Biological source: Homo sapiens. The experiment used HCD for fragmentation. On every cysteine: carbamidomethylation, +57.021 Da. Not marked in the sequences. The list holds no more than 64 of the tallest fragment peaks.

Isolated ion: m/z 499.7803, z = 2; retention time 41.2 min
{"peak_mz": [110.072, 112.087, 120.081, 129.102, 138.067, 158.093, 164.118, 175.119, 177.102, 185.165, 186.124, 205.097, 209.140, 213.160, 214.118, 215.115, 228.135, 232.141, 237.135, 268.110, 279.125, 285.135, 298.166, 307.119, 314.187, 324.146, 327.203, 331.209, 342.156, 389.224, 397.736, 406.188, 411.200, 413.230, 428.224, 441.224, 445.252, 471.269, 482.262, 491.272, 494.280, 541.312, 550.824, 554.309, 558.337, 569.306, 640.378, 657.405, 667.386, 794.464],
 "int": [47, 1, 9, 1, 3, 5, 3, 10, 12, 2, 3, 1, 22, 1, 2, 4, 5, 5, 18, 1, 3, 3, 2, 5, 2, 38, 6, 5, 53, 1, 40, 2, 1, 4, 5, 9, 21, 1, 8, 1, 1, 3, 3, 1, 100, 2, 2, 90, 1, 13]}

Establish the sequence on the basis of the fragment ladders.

A neutral mass of 997.546 Da follows from the precursor at m/z 499.7803 with charge 2+.

Beginning at water plus a proton (19.018), read the y ions from the C-terminus:
y1 175.119: +156.101 = R
y2 232.141: +57.022 = G
y3 331.209: +99.068 = V
y4 445.252: +114.043 = N
y5 558.337: +113.085 = L/I
y6 657.405: +99.068 = V
y7 794.464: +137.059 = H
Delta mass, final y ion to intact peptide (MH+): 204.09 = a gap (could be F + G, in either order)

b ladder, read from the N-terminal end, beginning with a proton (1.007):
b2 205.097: +204.090 = a gap (could be F + G, in either order)
b3 342.156: +137.059 = H
b4 441.224: +99.068 = V
b5 554.309: +113.085 = L/I

Result: {204.090}HVLNVGR, incomplete where a mass is shown. L = Leu or Ile.

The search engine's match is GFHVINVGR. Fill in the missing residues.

- GF: calculated 204.090, observed 204.090
The whole peptide comes to 997.546 Da, against 997.546 measured.

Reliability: almost certain, 99%
Matched peaks:
  110.072 imm(H)
  112.087 imm(R-NH3)
  120.081 imm(F)
  158.093 y1-NH3
  175.119 y1
  177.102 a2
  185.165 int. VI-CO
  186.124 int. NV-CO
  205.097 b2
  209.140 int. HV-CO
  213.160 int. VI
  214.118 int. NV
  215.115 y2-NH3
  228.135 int. IN
  232.141 y2
  237.135 int. HV
  285.135 int. FH
  324.146 b3-H2O
  327.203 int. VIN
  331.209 y3
  342.156 b3
  389.224 y7-NH3 2+
  397.736 y7 2+
  413.230 a4
  428.224 y4-NH3
  441.224 b4
  445.252 y4
  471.269 y8 2+
  491.272 prec-NH3 2+
  541.312 y5-NH3
  554.309 b5
  558.337 y5
  640.378 y6-NH3
  657.405 y6
  794.464 y7